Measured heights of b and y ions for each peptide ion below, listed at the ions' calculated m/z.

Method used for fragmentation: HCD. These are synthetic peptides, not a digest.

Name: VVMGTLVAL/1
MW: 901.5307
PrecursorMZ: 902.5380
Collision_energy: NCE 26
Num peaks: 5
488.254 145 b5+
601.338 999 b6+
700.406 581 b7+
704.401 85 y7+
771.443 307 b8+

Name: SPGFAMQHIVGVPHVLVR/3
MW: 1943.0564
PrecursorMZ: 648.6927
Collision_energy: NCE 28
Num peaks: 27
175.119 210 y1+
185.092 192 b2+
242.114 189 b3+
312.203 46 y5++
360.729 707 y6++
387.271 188 y3+
389.182 56 b4+
428.692 374 b8++
460.219 43 b5+
485.234 227 b9++
486.340 50 y4+
534.768 115 b10++
563.279 202 b11++
612.813 168 b12++
613.380 170 y11++
719.318 43 b7+
720.452 999 y6+
729.869 267 b14++
742.930 146 y13++
778.448 374 y14++
856.377 197 b8+
876.541 466 y8+
880.493 528 y16++
975.610 634 y9+
1088.694 72 y10+
1125.551 51 b11+
1224.619 186 b12+

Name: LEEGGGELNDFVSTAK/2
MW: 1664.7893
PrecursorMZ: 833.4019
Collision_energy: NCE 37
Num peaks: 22
147.113 263 y1+
218.150 323 y2+
243.134 999 b2+
319.198 289 y3+
372.177 70 b3+
406.230 985 y4+
429.198 22 b4+
505.298 333 y5+
543.241 48 b6+
652.366 332 y6+
672.284 44 b7+
712.339 17 y14++
767.393 212 y7+
785.368 17 b8+
881.436 333 y8+
994.520 202 y9+
1014.437 16 b10+
1123.563 32 y10+
1180.584 52 y11+
1237.606 63 y12+
1294.627 97 y13+
1423.670 56 y14+

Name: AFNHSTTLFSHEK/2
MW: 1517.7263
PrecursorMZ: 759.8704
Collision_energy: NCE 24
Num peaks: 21
276.155 169 y2+
413.214 251 y3+
470.215 348 b4+
500.246 316 y4+
557.247 267 b5+
593.796 804 y10++
622.296 208 b11++
647.315 285 y5+
650.818 952 y11++
658.294 135 b6+
686.818 945 b12++
724.352 155 y12++
759.342 403 b7+
861.446 284 y7+
872.426 222 b8+
962.494 423 y8+
1019.495 319 b9+
1049.526 999 y9+
1106.526 139 b10+
1186.585 305 y10+
1300.628 141 y11+

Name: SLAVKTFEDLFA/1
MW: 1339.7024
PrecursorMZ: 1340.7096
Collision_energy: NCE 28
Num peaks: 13
201.123 108 b2+
272.160 893 b3+
371.229 649 b4+
499.324 238 b5+
600.372 757 b6+
747.440 338 b7+
876.483 527 b8+
970.488 480 y8+
991.509 811 b9+
1069.556 160 y9+
1104.594 999 b10+
1140.594 149 y10+
1251.662 943 b11+